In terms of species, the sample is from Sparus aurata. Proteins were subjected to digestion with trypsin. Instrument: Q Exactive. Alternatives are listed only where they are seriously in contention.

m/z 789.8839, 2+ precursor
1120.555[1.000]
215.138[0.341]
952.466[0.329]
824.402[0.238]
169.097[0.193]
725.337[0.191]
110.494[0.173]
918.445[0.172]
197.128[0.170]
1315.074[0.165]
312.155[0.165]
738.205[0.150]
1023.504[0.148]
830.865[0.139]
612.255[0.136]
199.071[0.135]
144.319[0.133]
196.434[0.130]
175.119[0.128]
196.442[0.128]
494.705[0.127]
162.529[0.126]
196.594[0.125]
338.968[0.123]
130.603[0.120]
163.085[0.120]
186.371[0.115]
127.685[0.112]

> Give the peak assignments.
y10 (1120.555), a2 (215.138), y8 (952.466), y6 (824.402), int. PA (169.097), y5 (725.337), b3-H2O (312.155), y9 (1023.504), y4 (612.255), y1 (175.119)

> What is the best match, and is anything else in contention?
#1 ELSEPAGAVIYC[+57.0215]NR	confident

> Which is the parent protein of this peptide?
Phosphoribosylformylglycinamidine synthase (PFAS, A0A671VX58), residues 590 to 603.

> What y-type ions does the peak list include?
y1, y4, y5, y6, y8, y9 and y10.